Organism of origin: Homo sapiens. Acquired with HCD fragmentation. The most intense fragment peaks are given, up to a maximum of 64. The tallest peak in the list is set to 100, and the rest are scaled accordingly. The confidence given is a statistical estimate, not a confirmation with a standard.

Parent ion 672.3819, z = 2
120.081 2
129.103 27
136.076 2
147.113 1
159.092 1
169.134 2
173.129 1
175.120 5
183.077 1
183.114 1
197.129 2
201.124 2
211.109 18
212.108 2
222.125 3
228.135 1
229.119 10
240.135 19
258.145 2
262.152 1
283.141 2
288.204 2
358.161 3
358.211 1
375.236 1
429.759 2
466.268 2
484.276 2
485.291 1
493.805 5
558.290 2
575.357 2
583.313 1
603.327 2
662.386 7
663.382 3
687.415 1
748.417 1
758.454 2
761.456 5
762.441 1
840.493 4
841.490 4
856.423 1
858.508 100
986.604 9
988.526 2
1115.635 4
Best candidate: [+42.0106]-SVEKPVSSILSR
ID confidence: near certain
Mods: acetylation on the N-terminus | Theoretical neutral mass: 1342.7456 Da | Precursor error: +2.7 ppm | Matched intensity: 78% | Source protein: Ena/VASP-like protein (EVL, Q9UI08) | Residues whose order the peaks leave open: S1-V2, S8-I9
Assignments: 169.134: int(PV-CO), 175.120: y1, 197.129: int(PV), 201.124: a2, 211.109: b2-H2O, 229.119: b2, 240.135: int(EK-H2O), 258.145: int(EK), 262.152: y2, 358.161: b3, 358.211: y3-NH3, 375.236: y3, 429.759: y8^2+, 484.276: int(PVSSI), 485.291: y9-NH3^2+, 493.805: y9^2+, 575.357: y5, 583.313: b5, 662.386: y6, 663.382: prec-H2O^2+, 761.456: y7, 840.493: y8-H2O, 841.490: y8-NH3, 858.508: y8, 986.604: y9, 1115.635: y10